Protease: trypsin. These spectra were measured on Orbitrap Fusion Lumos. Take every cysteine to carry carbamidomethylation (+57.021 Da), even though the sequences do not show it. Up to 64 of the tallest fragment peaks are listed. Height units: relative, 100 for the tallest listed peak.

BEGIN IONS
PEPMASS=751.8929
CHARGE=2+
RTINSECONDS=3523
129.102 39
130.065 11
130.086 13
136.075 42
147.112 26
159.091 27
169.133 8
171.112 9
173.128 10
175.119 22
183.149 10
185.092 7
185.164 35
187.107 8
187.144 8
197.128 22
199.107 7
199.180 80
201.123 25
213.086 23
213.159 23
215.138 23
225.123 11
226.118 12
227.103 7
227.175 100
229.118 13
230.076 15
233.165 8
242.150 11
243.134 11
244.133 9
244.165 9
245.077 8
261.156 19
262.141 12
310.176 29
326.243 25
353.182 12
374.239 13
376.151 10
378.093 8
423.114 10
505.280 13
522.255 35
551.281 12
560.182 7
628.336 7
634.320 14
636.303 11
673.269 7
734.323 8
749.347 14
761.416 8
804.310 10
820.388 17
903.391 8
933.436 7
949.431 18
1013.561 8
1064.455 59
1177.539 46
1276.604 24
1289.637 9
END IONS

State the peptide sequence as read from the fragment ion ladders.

The neutral mass calculated from the precursor m/z 751.8929 and charge 2+ is 1501.771 Da.

y ions read from the C-terminal end; the starting point is water plus a proton (19.018):
y1 147.112: +128.094 = K
y2 261.156: +114.044 = N
y3 374.239: +113.083 = L/I
y4 505.280: +131.041 = M
y5 634.320: +129.040 = E
y6 749.347: +115.027 = D
y7 820.388: +71.041 = A
y8 949.431: +129.043 = E
y9 1064.455: +115.024 = D
y10 1177.539: +113.084 = L/I
y11 1276.604: +99.065 = V
Intact peptide (MH+) less the final y ion: 226.17 = possibly L/I + L/I

b ions, from the N-terminus, starting at a proton (1.007):
b2 227.175: +226.168 = possibly L/I + L/I
b3 326.243: +99.068 = V

What the steps support is [226.168 Da]VLDEADEMLNK; they leave the rest open. Read L as L or I.

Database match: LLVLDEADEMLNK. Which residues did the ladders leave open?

LL accounts for the 226.168 gap (calc. 226.168).
Its calculated mass is 1501.770 Da, and the precursor gives 1501.771.

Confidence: confident
Matched peaks:
* 129.10 = y1-H2O
* 130.09 = y1-NH3
* 147.11 = y1
* 185.16 = int(LV-CO)
* 199.18 = a2
* 201.12 = int(LD-CO)
* 213.16 = int(LV)
* 227.18 = b2
* 229.12 = int(LD)
* 244.13 = y2-NH3
* 245.08 = int(DE)
* 261.16 = y2
* 326.24 = b3
* 374.24 = y3
* 505.28 = y4
* 634.32 = y5
* 749.35 = y6
* 820.39 = y7
* 949.43 = y8
* 1064.46 = y9
* 1177.54 = y10
* 1276.60 = y11